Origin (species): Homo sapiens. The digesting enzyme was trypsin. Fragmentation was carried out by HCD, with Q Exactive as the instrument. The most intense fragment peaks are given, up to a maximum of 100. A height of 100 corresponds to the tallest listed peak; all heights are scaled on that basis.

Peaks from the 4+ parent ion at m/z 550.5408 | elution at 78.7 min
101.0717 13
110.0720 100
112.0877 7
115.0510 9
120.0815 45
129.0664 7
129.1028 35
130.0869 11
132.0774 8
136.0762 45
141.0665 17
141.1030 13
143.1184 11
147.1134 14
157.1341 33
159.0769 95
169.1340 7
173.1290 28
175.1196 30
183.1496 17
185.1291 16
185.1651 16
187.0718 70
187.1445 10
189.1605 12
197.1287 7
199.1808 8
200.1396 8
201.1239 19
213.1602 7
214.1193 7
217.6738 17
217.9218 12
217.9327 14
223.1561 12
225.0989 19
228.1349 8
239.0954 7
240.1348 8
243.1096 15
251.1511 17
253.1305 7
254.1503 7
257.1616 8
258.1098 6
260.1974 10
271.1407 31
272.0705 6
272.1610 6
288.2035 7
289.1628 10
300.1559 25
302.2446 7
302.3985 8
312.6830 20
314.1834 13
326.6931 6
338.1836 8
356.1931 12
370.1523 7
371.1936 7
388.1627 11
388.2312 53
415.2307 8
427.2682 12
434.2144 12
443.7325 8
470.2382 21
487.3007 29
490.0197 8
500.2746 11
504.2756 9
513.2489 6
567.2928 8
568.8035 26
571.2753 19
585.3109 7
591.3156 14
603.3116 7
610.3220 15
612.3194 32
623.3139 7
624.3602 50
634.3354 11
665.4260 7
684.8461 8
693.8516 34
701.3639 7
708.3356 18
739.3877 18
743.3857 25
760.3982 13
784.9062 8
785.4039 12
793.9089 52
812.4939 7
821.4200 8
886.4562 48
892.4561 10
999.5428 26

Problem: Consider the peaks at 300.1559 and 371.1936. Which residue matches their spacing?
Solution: Gap: 71.0377 | Match: alanine (A) | Residue mass: 71.0371

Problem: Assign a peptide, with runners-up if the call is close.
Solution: DALAK[GG]TVYSHLFDHVVNR
Match probability: 99%

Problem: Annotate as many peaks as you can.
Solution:
* 110.0720 = H immonium
* 159.0769 = a2
* 187.0718 = b2
* 388.2312 = y3
* 793.9089 = y13^2
* 624.3602 = y5
* 886.4562 = y7
* 120.0815 = F immonium
* 136.0762 = Y immonium
* 693.8516 = y11^2
* 157.1341 = int. AL-CO
* 612.3194 = y10^2
* 175.1196 = y1
* 487.3007 = y4
* 173.1290 = int. TV-CO
* 568.8035 = y9^2
* 999.5428 = y8
* 743.3857 = y12^2
* 300.1559 = b3
* 312.6830 = y5^2
* 225.0989 = int. SH
* 201.1239 = int. TV
* 739.3877 = y6
* 251.1511 = int. HL
* 185.1291 = int. AL
* 610.3220 = y14^3
* 314.1834 = int. AK[GG]
* 785.4039 = y13-NH3^2
* 223.1561 = int. HL-CO
* 427.2682 = int. LAK[GG]
* 388.1627 = int. YSH
* 500.2746 = y8^2
* 289.1628 = y2
* 338.1836 = int. SHL
* 415.2307 = int. AK[GG]T
* 684.8461 = y11-H2O^2
* 443.7325 = y7^2
* 784.9062 = y13-H2O^2
* 214.1193 = int. VN
* 603.3116 = y10-H2O^2
* 112.0877 = R-NH3 immonium
* 371.1936 = b4
* 370.1523 = int. YSH-H2O
* 272.1610 = a3
* 513.2489 = int. HLFD

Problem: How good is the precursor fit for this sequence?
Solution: That is an error of +4.9 ppm, since the calculated m/z is 550.5381.

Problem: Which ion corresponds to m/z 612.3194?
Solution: Assignment for m/z 612.3194: y10^2, i.e. the last 10 residues (SHLFDHVVNR), charge 2+.

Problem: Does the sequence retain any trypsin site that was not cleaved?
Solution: The peptide contains none.